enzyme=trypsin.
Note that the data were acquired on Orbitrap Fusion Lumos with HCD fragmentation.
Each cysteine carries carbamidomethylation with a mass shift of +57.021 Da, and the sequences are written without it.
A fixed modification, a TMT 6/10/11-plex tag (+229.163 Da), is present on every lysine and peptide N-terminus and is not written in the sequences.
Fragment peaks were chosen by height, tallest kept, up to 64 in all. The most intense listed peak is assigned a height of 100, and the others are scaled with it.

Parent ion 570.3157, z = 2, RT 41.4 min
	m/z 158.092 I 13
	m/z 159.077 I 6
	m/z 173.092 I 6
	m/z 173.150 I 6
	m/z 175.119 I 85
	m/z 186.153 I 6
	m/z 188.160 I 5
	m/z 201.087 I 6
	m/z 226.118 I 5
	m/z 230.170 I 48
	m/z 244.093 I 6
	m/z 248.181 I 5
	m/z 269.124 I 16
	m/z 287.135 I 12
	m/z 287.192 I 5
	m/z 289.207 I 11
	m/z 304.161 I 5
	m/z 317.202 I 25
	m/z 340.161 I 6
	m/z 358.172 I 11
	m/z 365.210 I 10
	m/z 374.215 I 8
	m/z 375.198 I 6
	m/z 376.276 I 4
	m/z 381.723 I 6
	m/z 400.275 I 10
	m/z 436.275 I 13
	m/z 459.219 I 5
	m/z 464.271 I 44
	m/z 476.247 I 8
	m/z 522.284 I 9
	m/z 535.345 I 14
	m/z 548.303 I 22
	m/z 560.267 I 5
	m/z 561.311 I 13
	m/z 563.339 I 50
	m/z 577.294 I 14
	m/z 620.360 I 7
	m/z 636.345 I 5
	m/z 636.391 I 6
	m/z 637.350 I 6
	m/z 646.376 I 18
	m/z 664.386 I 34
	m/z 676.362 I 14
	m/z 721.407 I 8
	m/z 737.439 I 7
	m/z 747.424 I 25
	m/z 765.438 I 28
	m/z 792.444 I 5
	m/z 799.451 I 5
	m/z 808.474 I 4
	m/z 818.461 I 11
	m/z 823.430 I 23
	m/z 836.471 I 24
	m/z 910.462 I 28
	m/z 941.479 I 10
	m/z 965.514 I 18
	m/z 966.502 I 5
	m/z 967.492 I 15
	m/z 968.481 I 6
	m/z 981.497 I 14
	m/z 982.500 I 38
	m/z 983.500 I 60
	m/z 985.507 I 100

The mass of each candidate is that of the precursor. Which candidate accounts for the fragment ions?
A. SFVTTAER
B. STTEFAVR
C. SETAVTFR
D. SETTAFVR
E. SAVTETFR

(A)
The number of matched b and y ions is 14 for A, 4 for B, 5 for C, 4 for D and 5 for E.

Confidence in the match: 0.99
Ion assignments: 158.092 -> y1-NH3 | 173.092 -> int(TA) | 175.119 -> y1 | 201.087 -> int(AE) | 230.170 -> intact tag | 287.135 -> y2-NH3 | 289.207 -> a1 | 304.161 -> y2 | 317.202 -> b1 | 358.172 -> y3-NH3 | 375.198 -> y3 | 436.275 -> a2 | 459.219 -> y4-NH3 | 464.271 -> b2 | 476.247 -> y4 | 535.345 -> a3 | 560.267 -> y5-NH3 | 561.311 -> precursor-H2O^2 | 563.339 -> b3 | 577.294 -> y5 | 636.391 -> a4 | 646.376 -> b4-H2O | 664.386 -> b4 | 676.362 -> y6 | 737.439 -> a5 | 747.424 -> b5-H2O | 765.438 -> b5 | 808.474 -> a6 | 818.461 -> b6-H2O | 823.430 -> y7 | 836.471 -> b6 | 965.514 -> b7